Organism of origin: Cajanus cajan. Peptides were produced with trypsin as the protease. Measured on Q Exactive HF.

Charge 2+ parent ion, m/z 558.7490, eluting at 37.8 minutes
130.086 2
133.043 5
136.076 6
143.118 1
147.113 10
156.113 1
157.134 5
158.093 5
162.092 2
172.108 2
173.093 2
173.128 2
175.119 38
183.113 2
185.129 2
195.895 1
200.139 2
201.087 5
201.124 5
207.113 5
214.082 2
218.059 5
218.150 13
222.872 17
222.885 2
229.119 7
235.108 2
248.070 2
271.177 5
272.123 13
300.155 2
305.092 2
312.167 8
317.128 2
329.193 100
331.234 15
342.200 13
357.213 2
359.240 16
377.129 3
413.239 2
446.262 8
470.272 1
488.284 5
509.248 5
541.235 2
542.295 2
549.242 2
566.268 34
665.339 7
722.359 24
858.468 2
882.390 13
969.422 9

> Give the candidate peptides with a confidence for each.
1. FSC(+57.02)GVGGYNR, probability 99%

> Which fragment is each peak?
133.043 Imm-C(cam)
136.076 Imm-Y
158.093 y1-NH3
175.119 y1
207.113 a2
235.108 b2
305.092 int SC(+57.02)G
317.128 int C(+57.02)GV
377.129 b3-H2O
509.248 y4
549.242 y5-NH3
566.268 y5
665.339 y6
722.359 y7
882.390 y8
969.422 y9